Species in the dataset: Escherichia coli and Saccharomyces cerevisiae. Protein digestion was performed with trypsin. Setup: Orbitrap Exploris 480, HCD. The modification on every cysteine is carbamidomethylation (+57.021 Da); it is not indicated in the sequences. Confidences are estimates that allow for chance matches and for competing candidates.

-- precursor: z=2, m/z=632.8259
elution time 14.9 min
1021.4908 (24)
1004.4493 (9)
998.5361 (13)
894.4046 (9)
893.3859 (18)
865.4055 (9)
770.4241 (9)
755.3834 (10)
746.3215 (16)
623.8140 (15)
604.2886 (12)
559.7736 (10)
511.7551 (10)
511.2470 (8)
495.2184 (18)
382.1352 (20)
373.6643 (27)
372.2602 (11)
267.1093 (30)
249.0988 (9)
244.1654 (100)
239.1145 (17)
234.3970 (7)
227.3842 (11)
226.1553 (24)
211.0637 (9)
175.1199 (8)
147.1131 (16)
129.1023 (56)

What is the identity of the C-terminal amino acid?
Lysine, symbol K.

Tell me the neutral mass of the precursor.
Computed: 1263.637 Da. Method: (m/z − 1.00728) × 2.

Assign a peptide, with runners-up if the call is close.
HEDIHNFKPK
Probability: 0.99

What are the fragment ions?
129.1023 y1-H2O+; 147.1131 y1+; 226.1553 y2-H2O+; 239.1145 a2+; 244.1654 y2+; 249.0988 b2-H2O+; 267.1093 b2+; 372.2602 y3+; 373.6643 b6++; 382.1352 b3+; 495.2184 b4+; 511.2470 b8++; 559.7736 b9++; 623.8140 parent-H2O++; 746.3215 b6+; 770.4241 y6+; 893.3859 b7+; 998.5361 y8+; 1004.4493 b8-NH3+; 1021.4908 b8+

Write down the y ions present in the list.
y1, y2, y3, y6 and y8.

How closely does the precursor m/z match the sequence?
The m/z calculates to 632.8253, so the error is +1.0 ppm.

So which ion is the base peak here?
m/z 244.1654 = y2+; the last 2 residues (PK), charge 1+.

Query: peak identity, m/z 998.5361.
The ion observed at m/z 998.5361 is y8+. It represents the last 8 residues (DIHNFKPK), charge 1+.